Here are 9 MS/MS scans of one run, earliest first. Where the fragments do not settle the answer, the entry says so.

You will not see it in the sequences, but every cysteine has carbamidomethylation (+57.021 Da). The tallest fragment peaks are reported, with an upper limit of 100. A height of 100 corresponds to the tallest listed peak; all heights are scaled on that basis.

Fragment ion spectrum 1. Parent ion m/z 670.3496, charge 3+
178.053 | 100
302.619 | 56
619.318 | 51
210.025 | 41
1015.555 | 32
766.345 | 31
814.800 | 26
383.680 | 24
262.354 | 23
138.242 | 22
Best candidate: ARYEVM(+15.99)QVNSQLNALQK selected as M+1
Conf.: tentative
Neutral mass: 2008.027 Da (M+1 peak)
Fragment matches:
ion	m/z
y(9)+	1015.555
b(5)+	619.318
b(6)+ +M(+15.99)	766.345
b(6)++	383.680

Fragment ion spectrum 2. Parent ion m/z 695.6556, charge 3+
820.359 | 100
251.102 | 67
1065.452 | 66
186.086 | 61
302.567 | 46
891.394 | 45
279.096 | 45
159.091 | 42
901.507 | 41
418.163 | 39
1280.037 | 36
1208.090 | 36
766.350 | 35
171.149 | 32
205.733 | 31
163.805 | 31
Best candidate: ANISNVCFLSSAGCDLAER selected as M+1
Conf.: tentative
Neutral mass: 2083.945 Da (M+1 peak)
Fragment matches:
ion	m/z
y(7)+	820.359
y(8)+ +A	891.394
y(10)+ +SS	1065.452
b(2)+ +AN	186.086

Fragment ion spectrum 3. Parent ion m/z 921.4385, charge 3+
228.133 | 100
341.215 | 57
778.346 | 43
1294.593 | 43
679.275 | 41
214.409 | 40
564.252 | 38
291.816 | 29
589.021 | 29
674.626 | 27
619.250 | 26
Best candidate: VQIVGSSFFQN(+0.98)AGTAAM(+15.99)GTVVDTQCR selected as M+1
Conf.: speculative
Also possible: VQIVGSSFFQNAGTAAM(+15.99)GTVVDTQCR selected as M+2 - speculative; VQIVGSSFFQ(+0.98)NAGTAAM(+15.99)GTVVDTQCR selected as M+1 - speculative
The extra dalton could be deamidation or an isotope peak.
Neutral mass: 2761.294 Da (M+1 peak)
Fragment matches (top candidate):
ion	m/z
y(4)+	564.252
y(5)+ +D	679.275
y(6)+ +V	778.346
b(2)+ +VQ	228.133
b(3)+ +I	341.215

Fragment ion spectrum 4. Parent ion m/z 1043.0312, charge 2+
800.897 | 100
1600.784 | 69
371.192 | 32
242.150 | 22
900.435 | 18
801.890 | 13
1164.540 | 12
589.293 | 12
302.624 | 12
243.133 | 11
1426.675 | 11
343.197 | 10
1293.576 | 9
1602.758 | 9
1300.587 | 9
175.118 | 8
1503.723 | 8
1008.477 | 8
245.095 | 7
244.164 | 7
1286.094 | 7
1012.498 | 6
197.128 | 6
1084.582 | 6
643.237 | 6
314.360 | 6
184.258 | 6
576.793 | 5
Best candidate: GAIEIPPLEYTPVDEVADR selected as M+1
Conf.: firm
Taxon: Aspergillus brasiliensis
Neutral mass: 2084.048 Da (M+1 peak)
Fragment matches:
ion	m/z
y(1)+ +R	175.118
y(5)+	589.293
y(8)+ +PVD	900.435
y(10)+ +YT	1164.540
y(11)+ +E	1293.576
y(13)+ +PL	1503.723
y(14)+ +P	1600.784
y(14)++	800.897
b(3)+ +GAI	242.150
b(4)+ +E	371.192
a(4)+	343.197
internal PV	197.128
internal IE	243.133

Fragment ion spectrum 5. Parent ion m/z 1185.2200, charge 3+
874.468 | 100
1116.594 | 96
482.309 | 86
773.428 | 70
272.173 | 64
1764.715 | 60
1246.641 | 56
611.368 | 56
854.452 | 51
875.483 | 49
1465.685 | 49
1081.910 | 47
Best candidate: GANPSTAFQSALN(+0.98)PLNEDYDEAEEITYQPLPR selected as M+2
Conf.: speculative
Also possible: GAN(+0.98)PSTAFQSALNPLNEDYDEAEEITYQPLPR selected as M+2 - speculative; GANPSTAFQSALNPLN(+0.98)EDYDEAEEITYQPLPR selected as M+2 - speculative
Neutral mass: 3552.638 Da (M+2 peak)
Fragment matches (top candidate):
ion	m/z
y(2)+ +PR	272.173
y(4)+ +PL	482.309
y(6)+ +YQ	773.428
y(7)+ +T	874.468
y(9)+ +EI	1116.594

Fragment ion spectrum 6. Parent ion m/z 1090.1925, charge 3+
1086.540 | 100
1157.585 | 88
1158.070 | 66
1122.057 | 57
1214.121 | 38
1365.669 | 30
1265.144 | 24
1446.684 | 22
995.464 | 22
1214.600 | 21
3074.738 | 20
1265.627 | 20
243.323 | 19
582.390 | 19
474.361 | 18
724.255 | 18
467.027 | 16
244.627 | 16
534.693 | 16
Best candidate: SSSEFSDTLAAPLASEIDELAERSESLEQR selected as M+1
Conf.: tentative
Neutral mass: 3267.556 Da (M+1 peak)
Fragment matches:
ion	m/z
y(19)++	1086.540
y(20)++ +A	1122.057
y(21)++ +A	1157.585
y(22)++ +L	1214.121
y(25)++ +SDT	1365.669
b(15)-H2O+	1446.684

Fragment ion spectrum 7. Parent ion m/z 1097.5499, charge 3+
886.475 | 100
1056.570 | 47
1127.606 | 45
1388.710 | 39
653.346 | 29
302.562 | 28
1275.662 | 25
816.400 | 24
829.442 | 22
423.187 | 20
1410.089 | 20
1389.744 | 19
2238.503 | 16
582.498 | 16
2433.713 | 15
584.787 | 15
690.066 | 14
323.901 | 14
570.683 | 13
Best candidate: EVDPLVYNMSLEDPGQINFAGIGGLNEQIR selected as M+2
Conf.: tentative
Neutral mass: 3289.628 Da (M+2 peak)
Fragment matches:
ion	m/z
y(7)+	829.442
y(8)+ +G	886.475
y(10)+ +GI	1056.570
y(11)+ +A	1127.606
y(13)+ +NF	1388.710
b(6)+	653.346
b(7)+ +Y	816.400
b(4)-H2O+	423.187

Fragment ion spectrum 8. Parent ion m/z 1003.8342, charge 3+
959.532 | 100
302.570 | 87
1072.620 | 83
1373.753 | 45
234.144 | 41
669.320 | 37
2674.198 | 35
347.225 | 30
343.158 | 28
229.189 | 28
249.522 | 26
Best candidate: EVNYFGEGGEPSAAQVDSVLGDVDLIISK selected as M+1
Conf.: tentative
Neutral mass: 3008.481 Da (M+1 peak)
Fragment matches:
ion	m/z
y(2)+ +SK	234.144
y(3)+ +I	347.225
y(9)+	959.532
y(10)+ +L	1072.620
y(13)+ +DSV	1373.753
b(3)+ +EVN	343.158

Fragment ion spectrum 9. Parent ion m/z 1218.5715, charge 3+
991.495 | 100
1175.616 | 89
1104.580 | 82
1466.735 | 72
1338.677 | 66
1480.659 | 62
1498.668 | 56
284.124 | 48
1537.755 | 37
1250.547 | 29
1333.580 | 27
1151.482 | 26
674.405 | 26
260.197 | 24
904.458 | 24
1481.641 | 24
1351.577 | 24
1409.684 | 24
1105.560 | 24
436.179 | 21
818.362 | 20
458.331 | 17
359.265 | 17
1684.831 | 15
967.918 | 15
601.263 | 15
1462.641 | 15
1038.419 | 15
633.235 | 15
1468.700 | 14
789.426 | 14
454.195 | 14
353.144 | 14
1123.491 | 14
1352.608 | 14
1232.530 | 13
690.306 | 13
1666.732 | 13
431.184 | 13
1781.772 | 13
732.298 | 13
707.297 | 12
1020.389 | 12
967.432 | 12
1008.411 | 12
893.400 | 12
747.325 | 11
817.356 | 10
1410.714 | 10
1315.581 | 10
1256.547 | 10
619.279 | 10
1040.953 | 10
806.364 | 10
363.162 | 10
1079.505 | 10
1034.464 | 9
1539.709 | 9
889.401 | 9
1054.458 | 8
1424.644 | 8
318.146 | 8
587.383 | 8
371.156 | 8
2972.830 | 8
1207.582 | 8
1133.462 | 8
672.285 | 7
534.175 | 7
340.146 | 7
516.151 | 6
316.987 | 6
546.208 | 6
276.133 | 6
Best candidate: EIDSPD(+14.02)DDHIVTFPADSTFAGAYAISDDSEVVLK
Conf.: speculative
Also possible: EIDSPDDD(+14.02)HIVTFPADSTFAGAYAISDDSEVVLK - speculative; EIDSPDD(+14.02)DHIVTFPADSTFAGAYAISDDSEVVLK - speculative
The peaks do not settle the modification site.
Neutral mass: 3652.693 Da
Fragment matches (top candidate):
ion	m/z
y(2)+ +LK	260.197
y(3)+ +V	359.265
y(4)+ +V	458.331
y(5)+ +E	587.383
y(6)+ +S	674.405
y(7)+ +D	789.426
y(8)+ +D	904.458
y(9)+ +S	991.495
y(10)+ +I	1104.580
y(11)+ +A	1175.616
y(12)+ +Y	1338.677
y(14)+ +GA	1466.735
y(15)+ +A	1537.755
y(16)+ +F	1684.831
b(9)+	1038.419
b(10)+ +I	1151.482
b(11)+ +V	1250.547
b(12)+ +T	1351.577
b(13)+ +F	1498.668
b(15)+ +PA	1666.732
b(16)+ +D	1781.772
b(3)-H2O+	340.146
b(9)-H2O+	1020.389
b(10)-H2O+	1133.462
b(11)-H2O+	1232.530
b(12)-H2O+	1333.580
b(13)-H2O+	1480.659
b(28)-H2O++	1481.641
a(10)+	1123.491
internal FAG	276.133
internal PAD	284.124
internal PADS	371.156
internal PD(+14.02)DDHI	707.297

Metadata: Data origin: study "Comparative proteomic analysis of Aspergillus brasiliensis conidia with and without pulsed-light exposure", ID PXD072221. The specimen is from Aspergillus brasiliensis CBS 101740. Conditions of this sample: strain: CBS 101740; material: conidia; treatment: untreated control; dose: 0 J/cm2. Protease used: trypsin. The measurements were made on Q Exactive HF.